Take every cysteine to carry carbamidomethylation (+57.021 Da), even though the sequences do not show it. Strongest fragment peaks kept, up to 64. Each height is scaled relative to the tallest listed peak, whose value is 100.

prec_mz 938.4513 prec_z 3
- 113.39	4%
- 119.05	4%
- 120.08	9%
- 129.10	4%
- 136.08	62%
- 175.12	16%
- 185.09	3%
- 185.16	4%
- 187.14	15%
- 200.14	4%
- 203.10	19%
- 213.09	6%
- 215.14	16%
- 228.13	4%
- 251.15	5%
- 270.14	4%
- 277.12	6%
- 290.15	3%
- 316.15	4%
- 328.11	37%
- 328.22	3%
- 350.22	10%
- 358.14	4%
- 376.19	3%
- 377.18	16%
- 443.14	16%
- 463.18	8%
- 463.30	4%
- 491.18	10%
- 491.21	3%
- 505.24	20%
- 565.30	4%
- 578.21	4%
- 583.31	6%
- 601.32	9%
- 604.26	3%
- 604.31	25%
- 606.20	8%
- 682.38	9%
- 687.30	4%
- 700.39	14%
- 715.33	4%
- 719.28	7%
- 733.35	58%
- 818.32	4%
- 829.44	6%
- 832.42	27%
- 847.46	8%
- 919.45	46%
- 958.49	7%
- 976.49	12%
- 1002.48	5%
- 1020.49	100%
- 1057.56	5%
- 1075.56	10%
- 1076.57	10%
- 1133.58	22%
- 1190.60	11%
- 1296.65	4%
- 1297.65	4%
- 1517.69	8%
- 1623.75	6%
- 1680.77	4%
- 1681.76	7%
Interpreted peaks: immonium F (120.08); immonium Y (136.08); y1+ (175.12); internal DP-CO (185.09); a2+ (187.14); internal VQ-CO (200.14); internal DP (213.09); b2+ (215.14); internal VQ (228.13); internal FE (277.12); y2+ (290.15); internal SEV (316.15); internal DPD (328.11); b3+ (328.22); internal EVF (376.19); y3+ (377.18); internal DPDD (443.14); internal PDDY (491.18); internal FEVD (491.21); y4+ (505.24); b6-H2O+ (583.31); b6+ (601.32); internal PDDYI (604.26); y5+ (604.31); b7-H2O+ (682.38); b7+ (700.39); y6-H2O+ (715.33); y6+ (733.35); b8-H2O+ (829.44); y7+ (832.42); b8+ (847.46); y8+ (919.45); b9-H2O+ (958.49); b9+ (976.49); y9-H2O+ (1002.48); y9+ (1020.49); b10-H2O+ (1057.56); b10+ (1075.56); b10+ iso1 (1076.57); y10+ (1133.58); b11+ (1190.60); y11+ (1296.65); y11+ iso1 (1297.65); b14+ (1517.69); y14+ (1623.75); b15+ (1680.77); b15+ iso1 (1681.76)
Shortlist:
  TLLGSEVFEVDPDDYITSVEVQSDR (prob. 99%)
Mods: none
Molecular formula: C122H189N29O47
Theoretical neutral mass: 2812.3291 Da
Precursor mass error: +1.1 ppm
Matched intensity: 87%
Bond coverage: 19 of 24
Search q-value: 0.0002
Protein match: Jacalin-type lectin domain-containing protein (HID58_043530, A0ABQ8BHS9)
Residues: 216-240
Taxon: Brassica napus
Measured neutral mass: 2812.332 Da
Order taken from the database: T1-L2, G4-E6, P12-D14

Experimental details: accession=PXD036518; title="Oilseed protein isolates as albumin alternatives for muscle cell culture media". Sample details: organism: Brassica napus; material: rapeseed protein isolate; extract: alkaline extraction, acid precipitation, soluble at pH 7.2, ultrafiltration 3 kDa. Protease: trypsin. How were the spectra acquired? On Orbitrap Exploris 480, using HCD.